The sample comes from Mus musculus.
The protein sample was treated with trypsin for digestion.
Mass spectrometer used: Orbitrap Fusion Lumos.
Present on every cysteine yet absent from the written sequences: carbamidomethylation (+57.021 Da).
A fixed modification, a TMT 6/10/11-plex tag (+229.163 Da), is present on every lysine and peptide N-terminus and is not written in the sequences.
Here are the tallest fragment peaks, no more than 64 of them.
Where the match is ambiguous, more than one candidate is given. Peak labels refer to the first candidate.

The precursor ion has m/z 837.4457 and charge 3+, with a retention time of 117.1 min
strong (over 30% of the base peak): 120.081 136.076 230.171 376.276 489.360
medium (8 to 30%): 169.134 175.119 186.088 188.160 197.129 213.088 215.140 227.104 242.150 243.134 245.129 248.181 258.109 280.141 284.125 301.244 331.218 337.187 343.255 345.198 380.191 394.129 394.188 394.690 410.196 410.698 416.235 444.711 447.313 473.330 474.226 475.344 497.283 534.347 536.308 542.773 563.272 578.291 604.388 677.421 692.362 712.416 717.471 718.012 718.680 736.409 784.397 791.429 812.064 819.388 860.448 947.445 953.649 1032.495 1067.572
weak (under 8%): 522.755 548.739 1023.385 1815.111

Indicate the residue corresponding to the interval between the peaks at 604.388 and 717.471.
For a gap of 113.083, the match is leucine or isoleucine (L/I), with residue mass 113.084.

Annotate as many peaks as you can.
m/z 376.276: y1
m/z 489.360: y2
m/z 604.388: y3
m/z 717.471: y4
m/z 345.198: b1
m/z 416.235: b2
m/z 563.272: b3
m/z 819.388: b5
m/z 947.445: b6
m/z 1067.572: b8-CH4SO
m/z 136.076: Y immonium
m/z 230.171: tag ion

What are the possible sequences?
DAM[Oxidation]QQQLAEYQELLDIK
Estimated confidence: firm, 99%
Other candidates: none

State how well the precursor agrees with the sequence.
The expected m/z is 837.4453, making the error +0.5 ppm.

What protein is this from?
Lamin-B2 (Lmnb2, P21619), residues 343 to 359.

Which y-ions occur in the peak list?
y1, y2, y3 and y4.